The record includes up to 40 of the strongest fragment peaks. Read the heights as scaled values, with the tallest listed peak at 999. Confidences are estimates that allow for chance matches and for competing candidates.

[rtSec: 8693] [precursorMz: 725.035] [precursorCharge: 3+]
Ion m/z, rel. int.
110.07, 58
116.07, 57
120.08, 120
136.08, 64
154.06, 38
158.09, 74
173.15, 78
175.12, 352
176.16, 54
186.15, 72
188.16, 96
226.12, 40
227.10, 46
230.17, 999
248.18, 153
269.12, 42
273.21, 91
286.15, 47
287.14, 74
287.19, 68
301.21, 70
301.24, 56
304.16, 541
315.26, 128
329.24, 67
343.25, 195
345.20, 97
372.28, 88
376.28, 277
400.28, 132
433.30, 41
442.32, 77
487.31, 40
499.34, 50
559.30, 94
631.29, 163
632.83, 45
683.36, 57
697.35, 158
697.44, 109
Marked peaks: [(175.12, "y1"), (304.16, "y2"), (345.20, "b1"), (631.29, "b4"), (559.30, "b6++"), (632.83, "b7++"), (697.35, "b8++"), (158.09, "y1-NH3"), (286.15, "y2-H2O"), (287.14, "y2-NH3"), (120.08, "imm. F"), (230.17, "intact tag")]
Suggested sequence: (tmt)-DGNDK(tmt)EFELFTDER (99%)
Bond coverage: 7 of 13 | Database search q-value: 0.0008 | Residues the ladder does not order: G2-D4, K5-E6, L9-D12

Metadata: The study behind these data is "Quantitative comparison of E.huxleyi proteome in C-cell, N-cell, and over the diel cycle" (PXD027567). The sample derives from Emiliania huxleyi. Digestion of the proteins employed trypsin. MS instrument: Q Exactive HF | fragmentation: HCD.